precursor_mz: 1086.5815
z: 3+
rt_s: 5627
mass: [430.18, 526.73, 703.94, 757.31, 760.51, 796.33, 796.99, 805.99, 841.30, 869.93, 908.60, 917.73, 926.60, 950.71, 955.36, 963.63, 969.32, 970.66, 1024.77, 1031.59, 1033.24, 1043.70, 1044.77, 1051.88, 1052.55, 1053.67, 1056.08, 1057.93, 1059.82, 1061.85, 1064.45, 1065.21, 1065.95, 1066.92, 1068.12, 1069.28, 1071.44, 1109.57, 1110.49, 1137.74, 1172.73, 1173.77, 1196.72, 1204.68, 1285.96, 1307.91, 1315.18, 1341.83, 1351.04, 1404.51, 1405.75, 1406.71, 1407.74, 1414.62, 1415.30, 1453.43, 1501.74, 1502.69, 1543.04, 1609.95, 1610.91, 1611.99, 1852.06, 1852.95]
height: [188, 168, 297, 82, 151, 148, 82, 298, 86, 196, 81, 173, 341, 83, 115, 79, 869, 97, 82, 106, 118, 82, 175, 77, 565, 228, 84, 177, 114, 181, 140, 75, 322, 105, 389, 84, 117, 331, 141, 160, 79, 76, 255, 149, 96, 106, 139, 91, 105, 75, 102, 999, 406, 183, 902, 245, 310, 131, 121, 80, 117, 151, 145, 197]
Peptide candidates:
#1 VRGPDAAPFLLGLSTNELPLSGPPTGAAQPSAR, 0.99
Monoisotopic mass: 3256.7204 Da
Protein: Iron-sulfur cluster assembly factor IBA57, mitochondrial (Iba57, Q8CAK1)
Protein positions: 61-93
Species: Mus musculus
Observed mass: 3256.723 Da
Peaks accounted for: 430.18 y4, 526.73 y11(2+), 703.94 y15(2+), 757.31 y8, 760.51 y16(2+), 869.93 b17(2+), 917.73 b18-H2O(2+), 926.60 b18(2+), 955.36 y10, 1031.59 b20(2+), 1051.88 y22-H2O(2+), 1052.55 y11, 1053.67 y11+i, 1109.57 y12, 1110.49 y12+i, 1137.74 b11, 1196.72 y13, 1315.18 b27(2+), 1341.83 b28-H2O(2+), 1351.04 b28(2+), 1405.75 b29-H2O(2+), 1406.71 y15, 1407.74 y15+i, 1414.62 b29(2+), 1501.74 y31(2+), 1609.95 b16, 1852.06 b18, 1852.95 b18+i

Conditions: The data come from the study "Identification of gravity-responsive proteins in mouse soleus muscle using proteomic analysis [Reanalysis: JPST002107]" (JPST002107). Taxon: Mus musculus. The sample: strain: C57BL/6J; material: soleus muscle; treatment: hypergravity. Protein digestion was performed with trypsin. The mass spectrometer used for acquisition was LTQ Orbitrap Elite. The fragment scans are low resolution (about ±0.5 m/z).